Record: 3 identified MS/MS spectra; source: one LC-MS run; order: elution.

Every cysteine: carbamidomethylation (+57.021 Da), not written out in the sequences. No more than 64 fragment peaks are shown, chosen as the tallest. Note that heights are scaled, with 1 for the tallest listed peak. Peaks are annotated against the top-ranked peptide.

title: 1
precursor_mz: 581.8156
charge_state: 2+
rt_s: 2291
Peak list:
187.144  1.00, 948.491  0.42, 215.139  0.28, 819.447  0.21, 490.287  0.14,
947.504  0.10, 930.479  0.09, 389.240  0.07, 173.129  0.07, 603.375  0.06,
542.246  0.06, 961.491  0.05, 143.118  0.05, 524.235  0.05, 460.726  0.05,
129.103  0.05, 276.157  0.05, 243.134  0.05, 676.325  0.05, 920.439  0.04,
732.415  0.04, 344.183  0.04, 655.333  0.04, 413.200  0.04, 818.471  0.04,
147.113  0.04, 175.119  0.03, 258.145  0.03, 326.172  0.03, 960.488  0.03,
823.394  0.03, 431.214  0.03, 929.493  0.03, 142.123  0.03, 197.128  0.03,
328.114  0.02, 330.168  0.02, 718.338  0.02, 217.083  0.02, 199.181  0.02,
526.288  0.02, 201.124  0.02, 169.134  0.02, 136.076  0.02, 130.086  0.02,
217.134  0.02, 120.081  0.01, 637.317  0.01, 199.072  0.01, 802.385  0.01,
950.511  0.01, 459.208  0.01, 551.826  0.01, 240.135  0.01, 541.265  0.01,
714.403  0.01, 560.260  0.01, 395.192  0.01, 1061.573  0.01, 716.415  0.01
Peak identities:
y1 147.113
y2 276.157
y3 389.240
y4 490.287
y5 603.375
y6 732.415
y7 819.447
y8 948.491
y9 1061.573
b2 215.139
b3 344.183
b4 431.214
b5 560.260
y1-H2O 129.103
y1-NH3 130.086
y2-H2O 258.145
y6-H2O 714.403
y8-H2O 930.479
b2-H2O 197.128
b3-H2O 326.172
b4-H2O 413.200
b5-H2O 542.246
b6-H2O 655.333
a2 187.144
ES-H2O internal 199.072
ES internal 217.083
LE internal 243.134
LES internal 330.168
LESQ(deam) internal 459.208
Proposed sequence: TLESQ(deam)ITLEK
Confidence: 99%
Formula: C50H87N11O20 | Theoretical neutral mass: 1161.6129 Da

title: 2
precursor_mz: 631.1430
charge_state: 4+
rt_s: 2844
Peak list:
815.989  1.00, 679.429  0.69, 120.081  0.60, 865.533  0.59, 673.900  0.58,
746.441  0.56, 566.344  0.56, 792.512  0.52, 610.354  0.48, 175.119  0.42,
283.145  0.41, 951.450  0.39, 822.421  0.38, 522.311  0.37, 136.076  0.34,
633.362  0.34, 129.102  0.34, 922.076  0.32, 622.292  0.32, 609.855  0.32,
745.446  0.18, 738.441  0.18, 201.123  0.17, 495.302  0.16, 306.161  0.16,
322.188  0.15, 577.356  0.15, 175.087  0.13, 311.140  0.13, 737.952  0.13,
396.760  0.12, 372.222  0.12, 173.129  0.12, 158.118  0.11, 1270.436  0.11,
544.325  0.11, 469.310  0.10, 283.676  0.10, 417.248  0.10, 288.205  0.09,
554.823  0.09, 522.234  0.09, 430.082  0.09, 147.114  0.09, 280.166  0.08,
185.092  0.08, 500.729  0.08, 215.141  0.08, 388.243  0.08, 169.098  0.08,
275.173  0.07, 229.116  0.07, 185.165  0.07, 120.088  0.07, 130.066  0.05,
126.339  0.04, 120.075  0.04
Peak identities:
y1 175.119
y2 288.205
y11++ 609.855
y12++ 673.900
y13++ 737.952
y15++ 815.989
y15+++ 544.325
y16++ 865.533
y16+++ 577.356
y17++ 922.076
b4 495.302
b5 566.344
b5++ 283.676
b6 679.429
b7 792.512
b7++ 396.760
b7-NH3++ 388.243
imm. F 120.081
y11++ 13C 610.354
Proposed sequence: RLPQALIVGVKKGGTRAVLEFIR
Confidence: 90%
Formula: C115H201N35O28 | Theoretical neutral mass: 2520.5380 Da

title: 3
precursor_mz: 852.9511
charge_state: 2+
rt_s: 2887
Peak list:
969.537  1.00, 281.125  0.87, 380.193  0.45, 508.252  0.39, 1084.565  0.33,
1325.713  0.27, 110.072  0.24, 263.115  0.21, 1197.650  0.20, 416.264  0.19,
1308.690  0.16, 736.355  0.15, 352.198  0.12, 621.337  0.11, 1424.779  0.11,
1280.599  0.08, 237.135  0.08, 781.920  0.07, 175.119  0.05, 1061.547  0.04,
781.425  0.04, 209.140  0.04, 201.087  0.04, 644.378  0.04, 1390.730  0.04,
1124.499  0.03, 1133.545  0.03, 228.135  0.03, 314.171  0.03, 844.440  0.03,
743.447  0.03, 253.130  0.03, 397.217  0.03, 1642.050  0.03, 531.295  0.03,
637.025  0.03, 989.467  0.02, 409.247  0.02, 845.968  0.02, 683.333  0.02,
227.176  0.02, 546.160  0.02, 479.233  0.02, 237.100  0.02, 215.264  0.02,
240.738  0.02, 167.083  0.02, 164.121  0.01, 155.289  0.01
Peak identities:
y1 175.119
y3 416.264
y4 531.295
y5 644.378
y6 743.447
y8 969.537
y9 1084.565
y10 1197.650
y11 1325.713
y12 1424.779
y13++ 781.425
b2 281.125
b3 380.193
b4 508.252
b5 621.337
b6 736.355
y11-NH3 1308.690
b2-H2O 263.115
a2 253.130
a3 352.198
precursor-NH3++ 844.440
HV-CO internal 209.140
VQ internal 228.135
HV internal 237.135
imm. H 110.072
y13++ 13C 781.920
Proposed sequence: (ac)-THVQIDPEVIDQLR
Confidence: 99%
Formula: C74H121N21O25 | Theoretical neutral mass: 1703.8842 Da

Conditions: The sample originates from Homo sapiens. Peptides were produced with trypsin as the protease. MS/MS fragmentation: HCD.